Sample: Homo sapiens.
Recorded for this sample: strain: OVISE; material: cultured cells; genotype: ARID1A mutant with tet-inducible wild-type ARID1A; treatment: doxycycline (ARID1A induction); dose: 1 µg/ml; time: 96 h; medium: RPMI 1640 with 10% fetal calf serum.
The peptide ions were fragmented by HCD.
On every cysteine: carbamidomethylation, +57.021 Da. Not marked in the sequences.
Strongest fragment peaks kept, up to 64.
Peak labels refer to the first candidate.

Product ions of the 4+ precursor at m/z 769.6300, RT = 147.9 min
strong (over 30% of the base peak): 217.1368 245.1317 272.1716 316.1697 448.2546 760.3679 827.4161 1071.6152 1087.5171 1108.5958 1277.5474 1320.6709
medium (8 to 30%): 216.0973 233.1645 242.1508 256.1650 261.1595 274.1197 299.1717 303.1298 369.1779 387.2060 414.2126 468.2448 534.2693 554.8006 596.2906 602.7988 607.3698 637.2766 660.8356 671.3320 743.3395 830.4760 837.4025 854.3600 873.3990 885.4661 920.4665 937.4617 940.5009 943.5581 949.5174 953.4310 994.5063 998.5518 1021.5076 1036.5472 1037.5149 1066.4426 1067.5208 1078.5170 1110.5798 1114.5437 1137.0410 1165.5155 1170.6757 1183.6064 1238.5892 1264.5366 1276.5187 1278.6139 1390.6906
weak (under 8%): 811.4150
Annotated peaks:
mz,ion
216.0973,int SQ
217.1368,a2
242.1508,int AIG
245.1317,b2
256.1650,int ALA
303.1298,int SSQ
316.1697,b3
387.2060,int MALA
414.2126,y7 2+
534.2693,y4
554.8006,y10 2+
660.8356,y12 2+
671.3320,y5
827.4161,y7
940.5009,y8
994.5063,y9-NH3
1078.5170,y20-H2O 2+
1087.5171,y20 2+
1108.5958,y10
1137.0410,y21 2+
1320.6709,y12
Candidates:
1. IMALASSQVGEDSLSHQPDPAIGVHLMDR at M+1 (moderate, 75%)
2. IMALASSQVGEDSLSHQ(deam)PDPAIGVHLMDR (very low, 10%)
3. IMALASSQ(deam)VGEDSLSHQPDPAIGVHLMDR (very low, 5%)
Taxon: Homo sapiens